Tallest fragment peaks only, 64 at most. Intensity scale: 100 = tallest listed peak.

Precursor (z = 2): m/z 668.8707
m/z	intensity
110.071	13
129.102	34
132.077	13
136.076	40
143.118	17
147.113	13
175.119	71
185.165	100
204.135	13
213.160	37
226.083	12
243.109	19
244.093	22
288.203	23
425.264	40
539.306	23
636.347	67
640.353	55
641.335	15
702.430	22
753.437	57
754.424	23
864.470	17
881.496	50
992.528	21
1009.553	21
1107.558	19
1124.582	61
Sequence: VLN(+0.98)QQLTNHIR [0.98]
Mods: deamidation on N3
Monoisotopic mass: 1335.7259 Da
Precursor error: +0.7 ppm
Matched intensity: 69%
Precursor neutral mass: 1335.727 Da
Residues the ladder does not order: V1-L2
Fragment ions:
175.12 y1
288.20 y2
425.26 y3
539.31 y4
640.35 y5
753.44 y6
881.50 y7
1009.55 y8
1124.58 y9
213.16 b2
864.47 y7-17
992.53 y8-17
1107.56 y9-17
185.17 a2
244.09 internal N(+0.98)Q
110.07 imm H

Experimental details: The sample under study is from Homo sapiens. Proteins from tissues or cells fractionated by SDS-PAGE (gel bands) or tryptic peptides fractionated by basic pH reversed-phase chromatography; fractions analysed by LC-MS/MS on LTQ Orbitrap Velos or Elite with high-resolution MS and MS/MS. The sample: clinical group: histologically normal; time: adult; material: frontal cortex; extract: SDS-PAGE gel protein fractionation; method: gel fractionation, LTQ Orbitrap Elite; fraction: 08. The proteins had been digested by trypsin. Fragmentation | HCD.